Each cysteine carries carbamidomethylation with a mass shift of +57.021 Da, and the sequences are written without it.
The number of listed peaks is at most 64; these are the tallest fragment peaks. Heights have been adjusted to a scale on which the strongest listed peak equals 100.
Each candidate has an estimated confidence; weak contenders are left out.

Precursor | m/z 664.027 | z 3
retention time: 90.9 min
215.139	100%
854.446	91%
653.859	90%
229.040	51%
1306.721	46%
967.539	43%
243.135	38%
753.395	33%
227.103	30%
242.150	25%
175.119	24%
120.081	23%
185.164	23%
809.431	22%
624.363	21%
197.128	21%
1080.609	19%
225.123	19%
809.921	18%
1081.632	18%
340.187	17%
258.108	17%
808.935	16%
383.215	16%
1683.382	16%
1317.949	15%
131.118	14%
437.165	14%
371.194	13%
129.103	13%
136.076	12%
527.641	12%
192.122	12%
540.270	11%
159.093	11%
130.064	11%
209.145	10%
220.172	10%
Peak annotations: {"175.119": "y1 +R", "383.215": "y3 +AH", "624.363": "y5 +QL", "753.395": "y6 +E", "854.446": "y7 +T", "967.539": "y8 +I", "1080.609": "y9 +L", "1306.721": "y11 +PE", "653.859": "y11²⁺", "243.135": "b2 +EI", "808.935": "y14-H2O²⁺", "809.431": "y14-NH3²⁺", "225.123": "b2-H2O", "215.139": "a2", "227.103": "PE internal", "242.150": "LQ internal", "258.108": "QE internal", "340.187": "PEL internal", "371.194": "LQE internal"}
Plausible peptides:
1. EILQEAPELITEQLAHR - secure, 99%
Modifications: none; Molecular formula: C87H144N24O29; Calculated mass: 1989.0531 Da; Share of listed intensity explained: 68%; Backbone bonds with an ion: 9 of 16; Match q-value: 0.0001; Protein's organism: Homo sapiens; Neutral mass: 1989.059 Da

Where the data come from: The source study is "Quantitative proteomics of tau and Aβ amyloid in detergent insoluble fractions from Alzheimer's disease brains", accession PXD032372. Sample organism: Homo sapiens. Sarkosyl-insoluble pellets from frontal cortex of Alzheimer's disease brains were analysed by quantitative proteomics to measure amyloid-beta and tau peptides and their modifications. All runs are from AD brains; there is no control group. 1% sarkosyl extraction of frontal cortex, 100,000g pellet, trypsin or Lys-N digestion, stable isotope labelled standards, label-free LC-MS/MS on Orbitrap. Recorded for this sample: material: frontal cortex; clinical group: Alzheimer's disease. Protein digestion was performed with trypsin. MS/MS on Orbitrap Eclipse, fragmentation by HCD.